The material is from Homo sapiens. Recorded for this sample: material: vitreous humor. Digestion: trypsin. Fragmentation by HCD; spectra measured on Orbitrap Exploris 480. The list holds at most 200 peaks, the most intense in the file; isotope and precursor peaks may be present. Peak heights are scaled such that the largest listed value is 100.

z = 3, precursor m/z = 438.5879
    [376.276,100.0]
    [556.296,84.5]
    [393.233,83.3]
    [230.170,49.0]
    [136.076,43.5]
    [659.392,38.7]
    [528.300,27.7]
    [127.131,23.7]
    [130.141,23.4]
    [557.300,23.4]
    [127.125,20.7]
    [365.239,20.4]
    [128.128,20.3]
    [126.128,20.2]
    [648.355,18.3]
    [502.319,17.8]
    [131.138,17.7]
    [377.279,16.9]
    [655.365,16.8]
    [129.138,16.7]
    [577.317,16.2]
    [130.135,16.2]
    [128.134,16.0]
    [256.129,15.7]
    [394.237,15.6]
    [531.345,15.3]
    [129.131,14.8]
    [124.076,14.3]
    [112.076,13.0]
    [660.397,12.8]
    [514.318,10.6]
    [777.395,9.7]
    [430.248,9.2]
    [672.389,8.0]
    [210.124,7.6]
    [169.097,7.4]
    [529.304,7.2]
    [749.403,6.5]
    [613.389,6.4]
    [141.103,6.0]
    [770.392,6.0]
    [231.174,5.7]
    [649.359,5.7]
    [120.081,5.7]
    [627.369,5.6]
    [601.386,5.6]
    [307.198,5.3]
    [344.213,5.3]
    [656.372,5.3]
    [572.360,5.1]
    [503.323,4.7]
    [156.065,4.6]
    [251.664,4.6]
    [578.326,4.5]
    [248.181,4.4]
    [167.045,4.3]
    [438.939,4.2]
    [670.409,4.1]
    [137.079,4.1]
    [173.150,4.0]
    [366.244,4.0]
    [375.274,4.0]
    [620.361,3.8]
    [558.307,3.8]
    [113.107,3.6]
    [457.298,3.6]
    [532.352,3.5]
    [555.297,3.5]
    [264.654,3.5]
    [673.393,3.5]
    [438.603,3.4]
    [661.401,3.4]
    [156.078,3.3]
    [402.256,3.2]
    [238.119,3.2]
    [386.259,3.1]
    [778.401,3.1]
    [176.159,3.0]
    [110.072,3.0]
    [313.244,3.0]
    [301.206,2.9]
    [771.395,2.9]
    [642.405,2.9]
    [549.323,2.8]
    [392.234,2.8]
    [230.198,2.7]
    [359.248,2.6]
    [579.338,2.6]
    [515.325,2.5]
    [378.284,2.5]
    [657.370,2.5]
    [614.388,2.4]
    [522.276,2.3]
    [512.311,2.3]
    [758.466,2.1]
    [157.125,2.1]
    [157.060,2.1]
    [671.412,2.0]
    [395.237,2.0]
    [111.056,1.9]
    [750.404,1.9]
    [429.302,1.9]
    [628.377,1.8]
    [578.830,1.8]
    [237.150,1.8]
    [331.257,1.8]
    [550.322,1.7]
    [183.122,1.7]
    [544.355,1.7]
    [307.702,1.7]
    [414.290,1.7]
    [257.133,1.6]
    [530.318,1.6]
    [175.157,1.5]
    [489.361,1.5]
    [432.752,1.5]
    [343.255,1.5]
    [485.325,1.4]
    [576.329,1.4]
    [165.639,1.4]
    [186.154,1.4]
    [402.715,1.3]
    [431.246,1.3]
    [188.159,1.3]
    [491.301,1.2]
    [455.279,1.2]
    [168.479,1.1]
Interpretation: [TMT6plex]-YYVDS[Dehydrated]VK[TMT6plex]
Estimated confidence: strong, 85%
Other contenders: other (very weak, 15%)
Modified residues: a TMT 6/10/11-plex tag on the N-terminus, dehydration on S5 and a TMT 6/10/11-plex tag on K7; Chemical formula: C57[13C]8H98N10[15N]2O16; Monoisotopic mass: 1312.7433 Da; Error: -1.1 ppm; Bonds covered: 5 of 6; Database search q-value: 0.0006; Protein's organism: Homo sapiens; Neutral mass: 1312.742 Da; Order taken from the database: S5-V6
Assigned peaks:
reporter ion: 126.13
reporter ion: 127.13
reporter ion: 127.13
reporter ion: 128.13
reporter ion: 128.13
reporter ion: 129.13
reporter ion: 129.14
reporter ion: 130.14
reporter ion: 130.14
reporter ion: 131.14
imm(Y): 136.08
imm(Y) iso1: 137.08
internal S[Dehydrated]V-CO: 141.10
internal S[Dehydrated]V: 169.10
intact tag: 230.17
intact tag iso1: 231.17
y1-NH3: 359.25
a1: 365.24
a1 iso1: 366.24
y1: 376.28
y1 iso1: 377.28
y1 iso2: 378.28
b1: 393.23
b1 iso1: 394.24
b1 iso2: 395.24
a2: 528.30
a2 iso1: 529.30
b2: 556.30
b2 iso1: 557.30
b2 iso2: 558.31
a3: 627.37
a3 iso1: 628.38
b3: 655.37
b3 iso1: 656.37
b3 iso2: 657.37
y4: 659.39
y4 iso1: 660.40
y4 iso2: 661.40
y5: 758.47
b4: 770.39
b4 iso1: 771.40